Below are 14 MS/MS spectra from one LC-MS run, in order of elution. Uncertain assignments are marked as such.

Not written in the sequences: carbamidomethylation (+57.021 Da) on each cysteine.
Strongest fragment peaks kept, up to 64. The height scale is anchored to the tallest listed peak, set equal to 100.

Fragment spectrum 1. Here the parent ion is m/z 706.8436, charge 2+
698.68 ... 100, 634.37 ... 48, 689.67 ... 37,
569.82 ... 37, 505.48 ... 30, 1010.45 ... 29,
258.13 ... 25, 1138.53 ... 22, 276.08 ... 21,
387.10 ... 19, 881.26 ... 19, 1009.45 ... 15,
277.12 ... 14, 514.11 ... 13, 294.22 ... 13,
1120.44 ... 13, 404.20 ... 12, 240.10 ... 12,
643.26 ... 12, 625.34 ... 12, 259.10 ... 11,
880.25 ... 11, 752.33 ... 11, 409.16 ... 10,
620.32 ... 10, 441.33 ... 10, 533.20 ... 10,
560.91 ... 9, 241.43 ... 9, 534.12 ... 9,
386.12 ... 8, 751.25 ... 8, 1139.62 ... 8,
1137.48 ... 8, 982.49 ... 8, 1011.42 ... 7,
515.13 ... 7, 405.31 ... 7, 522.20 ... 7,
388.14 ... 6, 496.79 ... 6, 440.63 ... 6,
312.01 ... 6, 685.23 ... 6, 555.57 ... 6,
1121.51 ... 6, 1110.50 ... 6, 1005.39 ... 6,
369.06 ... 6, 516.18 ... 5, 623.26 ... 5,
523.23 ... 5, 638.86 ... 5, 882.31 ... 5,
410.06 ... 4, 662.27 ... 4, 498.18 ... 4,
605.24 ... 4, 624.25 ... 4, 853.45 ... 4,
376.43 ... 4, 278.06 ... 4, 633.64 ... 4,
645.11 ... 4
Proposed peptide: HRDLTQEEQEK
P(correct): 99%
Formula: C57H93N19O23
Monoisotopic mass: 1411.6692 Da
Precursor mass error: +2.5 ppm
Residues the ladder does not order: H1-R2, E10-K11
Labelled peaks:
m/z 258.13: y2-H2O
m/z 276.08: y2 or b2-H2O
m/z 294.22: b2
m/z 386.12: y3-H2O
m/z 404.20: y3
m/z 409.16: b3
m/z 505.48: b8++
m/z 522.20: b4
m/z 533.20: y4
m/z 605.24: b5-H2O
m/z 623.26: b5
m/z 662.27: y5
m/z 698.68: precursor-NH3++
m/z 751.25: b6
m/z 1009.45: b8
m/z 1120.44: b9-NH3
m/z 1121.51: b9-NH3 M+1
m/z 1137.48: b9

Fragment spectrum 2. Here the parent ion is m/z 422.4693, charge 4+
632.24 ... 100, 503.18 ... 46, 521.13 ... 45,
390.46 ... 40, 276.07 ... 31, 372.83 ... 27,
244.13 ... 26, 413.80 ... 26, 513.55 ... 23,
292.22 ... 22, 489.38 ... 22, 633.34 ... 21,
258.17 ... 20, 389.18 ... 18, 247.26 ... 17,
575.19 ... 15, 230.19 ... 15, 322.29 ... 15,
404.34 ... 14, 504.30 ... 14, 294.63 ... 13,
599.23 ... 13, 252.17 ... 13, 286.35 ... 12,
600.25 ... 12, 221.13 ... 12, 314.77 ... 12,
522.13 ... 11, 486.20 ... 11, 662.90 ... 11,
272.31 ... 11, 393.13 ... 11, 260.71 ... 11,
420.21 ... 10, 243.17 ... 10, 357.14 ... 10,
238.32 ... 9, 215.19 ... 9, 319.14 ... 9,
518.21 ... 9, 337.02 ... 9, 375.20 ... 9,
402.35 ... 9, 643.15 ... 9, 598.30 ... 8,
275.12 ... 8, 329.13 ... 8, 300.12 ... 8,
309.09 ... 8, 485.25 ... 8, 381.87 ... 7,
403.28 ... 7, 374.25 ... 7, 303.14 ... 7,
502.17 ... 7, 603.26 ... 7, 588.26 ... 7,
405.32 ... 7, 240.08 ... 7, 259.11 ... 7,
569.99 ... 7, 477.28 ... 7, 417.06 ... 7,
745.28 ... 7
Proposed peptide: GYAAEGIHGDLTQAKR
P(correct): 99%
Formula: C72H115N23O24
Monoisotopic mass: 1685.8485 Da
Precursor mass error: -0.3 ppm
Residues the ladder does not order: G1-Y2, H8-D10, K15-R16
Labelled peaks:
m/z 221.13: b2
m/z 292.22: b3
m/z 303.14: y2
m/z 374.25: y3
m/z 477.28: b10-H2O++
m/z 485.25: y4-NH3
m/z 486.20: b10++
m/z 502.17: y4
m/z 513.55: y9++
m/z 569.99: y10++
m/z 598.30: y11++
m/z 603.26: y5
m/z 662.90: y12++

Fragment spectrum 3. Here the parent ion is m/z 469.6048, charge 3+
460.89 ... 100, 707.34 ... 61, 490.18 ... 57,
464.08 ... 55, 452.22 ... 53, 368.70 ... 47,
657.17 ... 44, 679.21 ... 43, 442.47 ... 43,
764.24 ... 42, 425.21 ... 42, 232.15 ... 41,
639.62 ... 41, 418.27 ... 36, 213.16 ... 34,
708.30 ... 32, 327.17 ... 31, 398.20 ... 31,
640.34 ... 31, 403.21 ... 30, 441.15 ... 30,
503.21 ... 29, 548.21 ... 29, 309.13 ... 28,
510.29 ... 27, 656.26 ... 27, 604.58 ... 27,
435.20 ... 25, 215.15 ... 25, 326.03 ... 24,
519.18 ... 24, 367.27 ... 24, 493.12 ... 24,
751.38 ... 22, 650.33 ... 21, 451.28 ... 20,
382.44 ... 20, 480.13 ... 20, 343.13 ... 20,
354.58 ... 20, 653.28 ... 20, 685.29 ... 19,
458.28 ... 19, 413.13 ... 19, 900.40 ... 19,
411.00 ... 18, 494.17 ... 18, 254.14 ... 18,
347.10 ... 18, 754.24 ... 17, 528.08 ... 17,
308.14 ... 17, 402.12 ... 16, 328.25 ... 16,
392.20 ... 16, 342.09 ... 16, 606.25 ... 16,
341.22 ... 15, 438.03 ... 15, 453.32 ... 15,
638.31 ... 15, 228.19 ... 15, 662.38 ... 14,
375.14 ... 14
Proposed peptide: KAGIHSQHLLFR
P(correct): 95%
Formula: C64H103N21O15
Monoisotopic mass: 1405.7943 Da
Precursor mass error: -1.2 ppm
Residues the ladder does not order: G3-I4, S6-Q7, L10-R12
Labelled peaks:
m/z 254.14: b5++
m/z 435.20: y3
m/z 519.18: y8++
m/z 548.21: y4
m/z 604.58: y10++
m/z 639.62: y11++
m/z 685.29: y5
m/z 900.40: y7

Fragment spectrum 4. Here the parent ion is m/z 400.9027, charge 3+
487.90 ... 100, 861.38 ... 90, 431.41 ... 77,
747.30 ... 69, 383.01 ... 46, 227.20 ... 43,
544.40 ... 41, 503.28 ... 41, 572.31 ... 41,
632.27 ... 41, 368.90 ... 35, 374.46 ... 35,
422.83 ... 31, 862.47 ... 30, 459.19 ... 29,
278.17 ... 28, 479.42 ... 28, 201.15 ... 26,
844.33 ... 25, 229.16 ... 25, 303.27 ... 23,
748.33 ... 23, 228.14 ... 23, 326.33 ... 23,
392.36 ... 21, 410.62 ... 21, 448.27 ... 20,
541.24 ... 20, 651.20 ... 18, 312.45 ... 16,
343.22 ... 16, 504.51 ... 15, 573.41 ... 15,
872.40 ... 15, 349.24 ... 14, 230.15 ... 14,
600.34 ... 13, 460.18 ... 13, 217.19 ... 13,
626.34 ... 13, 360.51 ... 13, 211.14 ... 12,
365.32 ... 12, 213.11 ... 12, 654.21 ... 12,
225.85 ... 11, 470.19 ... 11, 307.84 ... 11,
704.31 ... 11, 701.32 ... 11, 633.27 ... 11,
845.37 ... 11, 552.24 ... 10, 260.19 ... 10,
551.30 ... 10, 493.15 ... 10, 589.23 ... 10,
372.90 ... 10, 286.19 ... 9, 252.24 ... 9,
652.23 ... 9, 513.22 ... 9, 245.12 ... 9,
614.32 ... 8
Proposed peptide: ILLNDETVKR
P(correct): 99%
Formula: C52H93N15O17
Monoisotopic mass: 1199.6874 Da
Precursor mass error: -0.9 ppm
Residues the ladder does not order: T7-V8, K9-R10
Labelled peaks:
m/z 227.20: b2
m/z 252.24: y4++
m/z 303.27: y2
m/z 374.46: y6++
m/z 431.41: y7++
m/z 487.90: y8++
m/z 503.28: y4
m/z 544.40: y9++
m/z 551.30: b5-H2O
m/z 632.27: y5
m/z 633.27: y5 M+1
m/z 747.30: y6
m/z 748.33: y6 M+1
m/z 861.38: y7
m/z 862.47: y7 M+1

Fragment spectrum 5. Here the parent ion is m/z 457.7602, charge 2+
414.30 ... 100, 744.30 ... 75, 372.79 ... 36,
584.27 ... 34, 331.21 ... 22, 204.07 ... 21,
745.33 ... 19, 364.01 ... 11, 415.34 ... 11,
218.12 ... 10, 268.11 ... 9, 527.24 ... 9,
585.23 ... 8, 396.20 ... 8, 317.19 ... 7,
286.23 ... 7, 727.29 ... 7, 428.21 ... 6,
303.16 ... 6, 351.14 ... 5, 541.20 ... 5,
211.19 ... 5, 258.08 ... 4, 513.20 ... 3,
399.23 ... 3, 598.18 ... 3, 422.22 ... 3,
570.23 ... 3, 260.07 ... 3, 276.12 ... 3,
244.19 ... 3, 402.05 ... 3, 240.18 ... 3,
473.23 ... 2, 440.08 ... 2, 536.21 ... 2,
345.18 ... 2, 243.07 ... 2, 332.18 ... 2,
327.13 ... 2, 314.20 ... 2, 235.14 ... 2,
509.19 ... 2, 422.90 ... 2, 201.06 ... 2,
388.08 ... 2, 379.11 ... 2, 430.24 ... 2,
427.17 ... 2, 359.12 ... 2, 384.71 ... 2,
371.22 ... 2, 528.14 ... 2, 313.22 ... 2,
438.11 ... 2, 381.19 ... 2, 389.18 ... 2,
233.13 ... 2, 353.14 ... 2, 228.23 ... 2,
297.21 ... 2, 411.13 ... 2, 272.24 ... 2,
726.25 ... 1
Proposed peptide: AVCGLPLGK
P(correct): 99%
Formula: C40H71N11O11S
Monoisotopic mass: 913.5055 Da
Precursor mass error: +0.4 ppm
Residues the ladder does not order: G8-K9
Labelled peaks:
m/z 204.07: y2
m/z 303.16: a3
m/z 317.19: y3
m/z 331.21: b3
m/z 372.79: y7++
m/z 388.08: b4
m/z 396.20: y4-H2O
m/z 414.30: y4
m/z 415.34: y4 M+1
m/z 422.22: y8++
m/z 473.23: a5
m/z 527.24: y5
m/z 528.14: y5 M+1
m/z 570.23: a6
m/z 584.27: y6
m/z 585.23: y6 M+1
m/z 598.18: b6
m/z 727.29: y7-NH3
m/z 744.30: y7
m/z 745.33: y7 M+1

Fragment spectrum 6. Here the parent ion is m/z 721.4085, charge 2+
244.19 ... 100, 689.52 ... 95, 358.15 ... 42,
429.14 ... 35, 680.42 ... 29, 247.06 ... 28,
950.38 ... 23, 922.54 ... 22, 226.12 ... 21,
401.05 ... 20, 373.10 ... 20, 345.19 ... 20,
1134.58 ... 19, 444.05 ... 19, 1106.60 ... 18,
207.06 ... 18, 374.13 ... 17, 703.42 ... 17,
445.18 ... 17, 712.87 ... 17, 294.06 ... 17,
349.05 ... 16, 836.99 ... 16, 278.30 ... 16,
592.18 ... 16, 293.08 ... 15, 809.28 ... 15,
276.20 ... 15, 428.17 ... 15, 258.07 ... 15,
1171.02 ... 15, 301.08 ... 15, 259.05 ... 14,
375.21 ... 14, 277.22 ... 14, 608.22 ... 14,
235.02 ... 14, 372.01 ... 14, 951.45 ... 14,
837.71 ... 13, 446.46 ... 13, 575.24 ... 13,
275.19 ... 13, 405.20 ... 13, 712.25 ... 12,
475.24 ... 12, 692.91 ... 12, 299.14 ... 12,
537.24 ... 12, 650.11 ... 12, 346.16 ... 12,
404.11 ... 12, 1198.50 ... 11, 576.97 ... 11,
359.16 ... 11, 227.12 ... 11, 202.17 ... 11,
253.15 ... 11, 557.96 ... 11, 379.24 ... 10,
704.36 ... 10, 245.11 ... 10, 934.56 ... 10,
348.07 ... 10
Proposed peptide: EEIRPLVIM[+15.9949]TPK
P(correct): 99%
Formula: C64H112N16O19S
Monoisotopic mass: 1440.8010 Da
Precursor mass error: +1.0 ppm
Residues the ladder does not order: E1-I3, R4-I8, P11-K12
Labelled peaks:
m/z 226.12: y2-H2O
m/z 244.19: y2
m/z 345.19: y3
m/z 372.01: b3
m/z 608.22: b5-NH3
m/z 712.25: precursor-H2O++
m/z 950.38: b8
m/z 951.45: b8 M+1
m/z 1198.50: b10

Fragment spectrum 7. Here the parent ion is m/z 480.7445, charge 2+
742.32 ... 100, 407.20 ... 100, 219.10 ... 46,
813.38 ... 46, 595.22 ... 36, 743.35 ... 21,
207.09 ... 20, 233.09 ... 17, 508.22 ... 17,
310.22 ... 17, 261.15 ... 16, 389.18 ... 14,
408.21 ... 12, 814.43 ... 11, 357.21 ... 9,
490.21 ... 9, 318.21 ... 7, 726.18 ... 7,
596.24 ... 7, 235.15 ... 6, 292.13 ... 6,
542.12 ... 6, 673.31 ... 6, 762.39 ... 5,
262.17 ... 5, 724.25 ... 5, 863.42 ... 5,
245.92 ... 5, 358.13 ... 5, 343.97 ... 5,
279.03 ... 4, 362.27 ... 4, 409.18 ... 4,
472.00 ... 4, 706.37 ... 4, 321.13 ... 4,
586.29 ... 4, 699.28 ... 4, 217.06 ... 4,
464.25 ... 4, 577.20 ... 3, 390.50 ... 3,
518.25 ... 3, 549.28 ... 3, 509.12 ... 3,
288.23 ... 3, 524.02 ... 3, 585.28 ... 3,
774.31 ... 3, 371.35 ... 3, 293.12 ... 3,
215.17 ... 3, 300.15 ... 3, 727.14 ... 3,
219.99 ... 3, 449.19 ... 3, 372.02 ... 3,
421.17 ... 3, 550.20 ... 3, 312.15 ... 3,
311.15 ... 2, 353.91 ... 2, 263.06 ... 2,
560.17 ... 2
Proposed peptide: FAFSTPYK
P(correct): 99%
Formula: C48H65N9O12
Monoisotopic mass: 959.4753 Da
Precursor mass error: -0.9 ppm
Residues the ladder does not order: Y7-K8
Labelled peaks:
m/z 219.10: b2
m/z 292.13: y2-H2O
m/z 310.22: y2
m/z 389.18: y3-H2O
m/z 407.20: y3
m/z 408.21: y3 M+1
m/z 490.21: y4-H2O
m/z 508.22: y4
m/z 509.12: y4 M+1
m/z 595.22: y5
m/z 596.24: y5 M+1
m/z 742.32: y6
m/z 743.35: y6 M+1
m/z 813.38: y7

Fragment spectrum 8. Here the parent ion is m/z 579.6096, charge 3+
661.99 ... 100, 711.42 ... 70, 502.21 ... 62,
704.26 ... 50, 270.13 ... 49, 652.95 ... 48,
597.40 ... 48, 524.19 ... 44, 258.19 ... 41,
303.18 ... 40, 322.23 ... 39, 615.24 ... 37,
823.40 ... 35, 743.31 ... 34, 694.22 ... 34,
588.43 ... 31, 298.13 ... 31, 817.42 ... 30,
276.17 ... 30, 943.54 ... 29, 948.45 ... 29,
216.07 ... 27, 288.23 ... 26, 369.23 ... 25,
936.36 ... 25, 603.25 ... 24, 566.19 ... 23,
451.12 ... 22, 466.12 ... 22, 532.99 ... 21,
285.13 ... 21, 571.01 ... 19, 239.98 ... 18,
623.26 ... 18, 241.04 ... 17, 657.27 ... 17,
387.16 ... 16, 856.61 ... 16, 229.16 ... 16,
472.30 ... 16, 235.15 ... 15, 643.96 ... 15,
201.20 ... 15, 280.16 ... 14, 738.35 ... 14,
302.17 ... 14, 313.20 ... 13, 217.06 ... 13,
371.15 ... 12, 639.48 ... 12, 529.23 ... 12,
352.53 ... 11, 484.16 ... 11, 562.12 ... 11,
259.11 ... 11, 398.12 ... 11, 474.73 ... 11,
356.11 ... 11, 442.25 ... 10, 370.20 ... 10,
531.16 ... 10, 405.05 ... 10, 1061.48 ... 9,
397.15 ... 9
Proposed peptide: EWVEEQLEKDEFR
P(correct): 99%
Formula: C77H113N19O27
Monoisotopic mass: 1735.8053 Da
Precursor mass error: +0.9 ppm
Residues the ladder does not order: E1-W2, F12-R13
Labelled peaks:
m/z 298.13: b2-H2O
m/z 322.23: y2
m/z 387.16: a3
m/z 397.15: b3-H2O
m/z 451.12: y3
m/z 474.73: y11+++
m/z 532.99: y8++
m/z 566.19: y4
m/z 597.40: y9++
m/z 643.96: b10++
m/z 661.99: y10++
m/z 694.22: y5
m/z 711.42: y11++
m/z 823.40: y6
m/z 936.36: y7

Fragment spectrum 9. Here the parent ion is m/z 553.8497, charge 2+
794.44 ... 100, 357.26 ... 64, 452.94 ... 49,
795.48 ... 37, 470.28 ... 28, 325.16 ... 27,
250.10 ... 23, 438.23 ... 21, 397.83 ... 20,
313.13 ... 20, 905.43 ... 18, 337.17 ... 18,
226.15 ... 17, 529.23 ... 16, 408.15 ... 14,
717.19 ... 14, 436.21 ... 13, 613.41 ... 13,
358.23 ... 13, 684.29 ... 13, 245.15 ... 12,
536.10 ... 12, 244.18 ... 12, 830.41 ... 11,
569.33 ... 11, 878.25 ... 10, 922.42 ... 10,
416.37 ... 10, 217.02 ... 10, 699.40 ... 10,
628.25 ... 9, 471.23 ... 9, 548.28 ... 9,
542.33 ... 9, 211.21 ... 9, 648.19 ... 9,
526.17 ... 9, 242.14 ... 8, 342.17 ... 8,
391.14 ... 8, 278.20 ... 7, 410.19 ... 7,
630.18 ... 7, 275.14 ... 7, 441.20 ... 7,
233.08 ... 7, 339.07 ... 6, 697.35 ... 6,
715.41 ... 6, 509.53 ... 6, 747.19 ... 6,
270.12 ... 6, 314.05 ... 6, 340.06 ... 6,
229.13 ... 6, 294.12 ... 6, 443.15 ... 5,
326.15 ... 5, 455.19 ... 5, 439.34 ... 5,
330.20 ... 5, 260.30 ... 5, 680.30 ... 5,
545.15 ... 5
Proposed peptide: AIQPQVLPLK
P(correct): 99%
Formula: C52H91N13O13
Monoisotopic mass: 1105.6859 Da
Precursor mass error: -1.0 ppm
Residues the ladder does not order: A1-I2, L9-K10
Labelled peaks:
m/z 242.14: y2-H2O
m/z 260.30: y2
m/z 313.13: b3
m/z 357.26: y3
m/z 358.23: y3 M+1
m/z 397.83: y7++
m/z 410.19: b4
m/z 470.28: y4
m/z 471.23: y4 M+1
m/z 569.33: y5
m/z 680.30: y6-NH3
m/z 697.35: y6
m/z 794.44: y7
m/z 795.48: y7 M+1
m/z 830.41: b8-NH3
m/z 922.42: y8

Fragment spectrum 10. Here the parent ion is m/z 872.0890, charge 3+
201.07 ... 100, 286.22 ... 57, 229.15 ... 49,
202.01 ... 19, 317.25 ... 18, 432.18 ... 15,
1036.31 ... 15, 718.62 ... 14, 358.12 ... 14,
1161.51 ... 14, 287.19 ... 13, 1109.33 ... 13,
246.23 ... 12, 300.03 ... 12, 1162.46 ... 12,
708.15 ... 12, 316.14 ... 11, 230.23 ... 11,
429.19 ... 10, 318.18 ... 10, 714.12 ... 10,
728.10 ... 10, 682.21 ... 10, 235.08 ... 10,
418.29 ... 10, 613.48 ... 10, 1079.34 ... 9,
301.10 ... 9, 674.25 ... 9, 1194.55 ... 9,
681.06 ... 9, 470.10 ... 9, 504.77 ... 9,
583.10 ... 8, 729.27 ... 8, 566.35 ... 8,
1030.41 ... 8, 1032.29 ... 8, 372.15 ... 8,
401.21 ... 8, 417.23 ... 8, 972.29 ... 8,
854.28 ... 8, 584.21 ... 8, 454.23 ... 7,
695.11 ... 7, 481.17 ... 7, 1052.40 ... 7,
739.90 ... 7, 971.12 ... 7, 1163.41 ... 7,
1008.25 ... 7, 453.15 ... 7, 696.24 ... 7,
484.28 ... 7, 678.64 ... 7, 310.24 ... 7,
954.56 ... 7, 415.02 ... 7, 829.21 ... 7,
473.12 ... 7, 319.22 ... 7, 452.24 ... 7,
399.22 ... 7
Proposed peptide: DLGLDGHYHAFKVEENDLEDAVK
P(correct): 99%
Formula: C115H172N30O40
Monoisotopic mass: 2613.2347 Da
Precursor mass error: +4.0 ppm
Residues the ladder does not order: D1-L2, D5-G6, H7-H9, A10-V13, E14-D17, L18-E19, V22-K23
Labelled peaks:
m/z 201.07: a2
m/z 229.15: b2
m/z 246.23: y2
m/z 286.22: b3
m/z 317.25: y3
m/z 399.22: b4
m/z 432.18: y4
m/z 504.77: b9++
m/z 674.25: y6
m/z 682.21: y17+++
m/z 718.62: b13-H2O++
m/z 971.12: b17++
m/z 1161.51: y10
m/z 1162.46: y10 M+1

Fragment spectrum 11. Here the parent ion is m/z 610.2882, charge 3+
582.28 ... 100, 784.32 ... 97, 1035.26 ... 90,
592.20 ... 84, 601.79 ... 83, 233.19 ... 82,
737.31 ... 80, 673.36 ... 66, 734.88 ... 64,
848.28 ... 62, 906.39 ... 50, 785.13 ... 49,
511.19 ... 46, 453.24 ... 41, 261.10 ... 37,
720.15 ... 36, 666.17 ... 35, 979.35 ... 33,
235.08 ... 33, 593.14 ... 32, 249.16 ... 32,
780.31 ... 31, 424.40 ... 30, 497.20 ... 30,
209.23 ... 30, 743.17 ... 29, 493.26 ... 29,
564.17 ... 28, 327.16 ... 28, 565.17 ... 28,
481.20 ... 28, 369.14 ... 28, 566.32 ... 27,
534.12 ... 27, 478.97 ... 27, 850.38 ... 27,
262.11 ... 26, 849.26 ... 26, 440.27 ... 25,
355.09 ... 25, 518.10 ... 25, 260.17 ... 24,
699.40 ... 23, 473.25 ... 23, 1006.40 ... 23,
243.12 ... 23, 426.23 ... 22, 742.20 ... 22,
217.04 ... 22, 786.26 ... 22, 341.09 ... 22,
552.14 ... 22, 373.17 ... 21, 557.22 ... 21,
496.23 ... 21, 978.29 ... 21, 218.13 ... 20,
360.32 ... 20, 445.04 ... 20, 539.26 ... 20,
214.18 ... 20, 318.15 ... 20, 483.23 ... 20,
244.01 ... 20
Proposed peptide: EIHDGPAQMLANVM[+15.9949]MR
P(correct): 60%
Competing matches: EIHDGPAQMLANVMM[+15.9949]R (confidence 40%)
The doubt is over which residue is modified.
Labelled peaks (best match):
m/z 243.12: b2
m/z 369.14: y6++
m/z 453.24: y3
m/z 481.20: b9-H2O++
m/z 534.12: b5-H2O or y4-H2O
m/z 552.14: y4 or b5
m/z 582.28: b11++
m/z 666.17: y5
m/z 720.15: b7
m/z 737.31: y6
m/z 848.28: b8
m/z 849.26: b8 M+1
m/z 850.38: y7
m/z 979.35: b9

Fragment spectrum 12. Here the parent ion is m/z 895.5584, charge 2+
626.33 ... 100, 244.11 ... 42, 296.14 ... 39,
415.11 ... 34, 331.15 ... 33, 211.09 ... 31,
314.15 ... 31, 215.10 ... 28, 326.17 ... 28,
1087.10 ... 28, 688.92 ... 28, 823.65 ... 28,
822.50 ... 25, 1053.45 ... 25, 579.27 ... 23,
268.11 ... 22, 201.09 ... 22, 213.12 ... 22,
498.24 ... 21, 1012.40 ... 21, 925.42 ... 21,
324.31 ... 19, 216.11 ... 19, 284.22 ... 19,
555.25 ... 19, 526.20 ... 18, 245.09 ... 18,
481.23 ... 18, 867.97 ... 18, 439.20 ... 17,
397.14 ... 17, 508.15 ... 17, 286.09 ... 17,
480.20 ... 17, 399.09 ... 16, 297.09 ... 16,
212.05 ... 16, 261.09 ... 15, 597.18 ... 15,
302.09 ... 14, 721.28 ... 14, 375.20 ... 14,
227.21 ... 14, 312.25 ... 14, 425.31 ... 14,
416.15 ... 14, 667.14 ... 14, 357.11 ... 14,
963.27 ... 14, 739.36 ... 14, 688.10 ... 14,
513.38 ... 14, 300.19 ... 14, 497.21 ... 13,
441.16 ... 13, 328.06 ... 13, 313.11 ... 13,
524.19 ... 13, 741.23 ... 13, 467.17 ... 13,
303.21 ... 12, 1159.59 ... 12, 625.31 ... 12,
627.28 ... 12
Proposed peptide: LSITPLLTEPVVLAVPK
P(correct): 90%
Formula: C85H148N18O23
Monoisotopic mass: 1789.0965 Da
Precursor mass error: +3.2 ppm
Residues the ladder does not order: L1-S2, P5-L6, L7-E9, P10-V11, V12-V15, P16-K17
Labelled peaks:
m/z 201.09: b2
m/z 244.11: y2
m/z 286.09: a3
m/z 296.14: b3-H2O
m/z 314.15: b3
m/z 326.17: y3-NH3
m/z 397.14: b4-H2O or y4-NH3
m/z 415.11: b4
m/z 625.31: b6
m/z 626.33: y6
m/z 627.28: y6 M+1
m/z 822.50: y8

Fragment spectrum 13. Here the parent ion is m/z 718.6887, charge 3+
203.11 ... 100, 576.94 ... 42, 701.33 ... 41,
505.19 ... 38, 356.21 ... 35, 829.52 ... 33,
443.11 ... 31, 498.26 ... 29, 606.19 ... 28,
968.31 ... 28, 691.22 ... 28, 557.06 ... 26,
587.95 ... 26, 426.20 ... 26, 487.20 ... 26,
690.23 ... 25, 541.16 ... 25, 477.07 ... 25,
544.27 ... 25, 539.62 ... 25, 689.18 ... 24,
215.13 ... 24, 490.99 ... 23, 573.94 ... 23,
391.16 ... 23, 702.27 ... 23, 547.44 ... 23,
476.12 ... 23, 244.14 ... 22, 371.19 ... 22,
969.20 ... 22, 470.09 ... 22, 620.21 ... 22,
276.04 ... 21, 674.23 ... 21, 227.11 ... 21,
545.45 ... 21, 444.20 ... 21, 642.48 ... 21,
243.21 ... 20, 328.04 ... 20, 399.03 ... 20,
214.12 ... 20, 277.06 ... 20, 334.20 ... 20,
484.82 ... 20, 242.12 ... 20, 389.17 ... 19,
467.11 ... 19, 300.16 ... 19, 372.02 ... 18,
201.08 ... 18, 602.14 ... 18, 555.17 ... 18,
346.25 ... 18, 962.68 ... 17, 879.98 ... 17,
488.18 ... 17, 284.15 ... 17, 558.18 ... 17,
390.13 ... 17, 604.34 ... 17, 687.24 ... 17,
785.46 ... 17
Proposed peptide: QLFTEDYALALISPSGNMPS
P(correct): 90%
Formula: C96H148N22O32S
Monoisotopic mass: 2153.0351 Da
Precursor mass error: +4.3 ppm
Residues the ladder does not order: Q1-L2, T4-A8, L9-A10, L11-S13, P14-S15, G16-N17, P19-S20
Labelled peaks:
m/z 203.11: y2
m/z 214.12: a2
m/z 242.12: b2
m/z 334.20: y3
m/z 371.19: b3-H2O
m/z 389.17: b3
m/z 505.19: y5
m/z 576.94: b10++
m/z 689.18: y7
m/z 968.31: b8
m/z 969.20: b8 M+1

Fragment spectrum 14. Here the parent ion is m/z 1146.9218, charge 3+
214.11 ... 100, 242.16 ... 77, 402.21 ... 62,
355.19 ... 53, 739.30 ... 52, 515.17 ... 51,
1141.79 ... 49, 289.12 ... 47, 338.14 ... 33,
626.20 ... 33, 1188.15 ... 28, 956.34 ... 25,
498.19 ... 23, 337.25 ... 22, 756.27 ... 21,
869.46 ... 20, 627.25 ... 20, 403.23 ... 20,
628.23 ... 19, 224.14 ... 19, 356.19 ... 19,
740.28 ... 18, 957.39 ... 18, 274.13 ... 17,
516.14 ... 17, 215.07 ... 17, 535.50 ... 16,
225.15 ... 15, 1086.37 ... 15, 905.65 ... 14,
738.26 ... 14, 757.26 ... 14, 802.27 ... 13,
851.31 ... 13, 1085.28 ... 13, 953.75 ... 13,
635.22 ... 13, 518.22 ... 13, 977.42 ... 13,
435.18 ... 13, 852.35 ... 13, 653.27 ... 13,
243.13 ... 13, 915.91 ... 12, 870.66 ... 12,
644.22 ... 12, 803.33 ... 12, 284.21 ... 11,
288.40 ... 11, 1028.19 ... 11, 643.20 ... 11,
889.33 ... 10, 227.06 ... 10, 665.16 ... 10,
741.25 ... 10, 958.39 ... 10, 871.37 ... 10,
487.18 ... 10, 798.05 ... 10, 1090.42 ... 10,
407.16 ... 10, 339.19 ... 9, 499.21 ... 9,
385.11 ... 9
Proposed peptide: QILCQLLPVSYAFHSSLIDPAESAYAEFLR
P(correct): 99%
Formula: C158H240N38O46S
Monoisotopic mass: 3437.7330 Da
Precursor mass error: +3.1 ppm
Residues the ladder does not order: Q1-I2, L7-F13, H14-S16, L17-P20, A21-E22, S23-Y25, A26-E27, F28-R30
Labelled peaks:
m/z 214.11: a2
m/z 224.14: b2-H2O
m/z 242.16: b2
m/z 338.14: b3-NH3
m/z 355.19: b3
m/z 356.19: b3 M+1
m/z 435.18: y3
m/z 498.19: b4-NH3
m/z 499.21: b4-NH3 M+1
m/z 515.17: b4
m/z 516.14: b4 M+1
m/z 635.22: y5
m/z 643.20: b5
m/z 739.30: b6-NH3
m/z 740.28: b6-NH3 M+1
m/z 756.27: b6
m/z 798.05: y14++
m/z 869.46: y7 or b7
m/z 953.75: y17++
m/z 956.34: y8
m/z 957.39: y8 M+1
m/z 1141.79: b20++

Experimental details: Sample species: Bacillus subtilis subsp. subtilis NCIB 3610 = ATCC 6051 = DSM 10. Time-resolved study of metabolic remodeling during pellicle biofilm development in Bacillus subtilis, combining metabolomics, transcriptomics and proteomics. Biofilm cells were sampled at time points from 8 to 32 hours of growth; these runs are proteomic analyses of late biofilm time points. Sample conditions: strain: NCIB 3610; material: pellicle biofilm cells; time: 32 h. The peptides result from digestion with trypsin. Fragmentation type: HCD. Fragment tolerance: 0.5 m/z.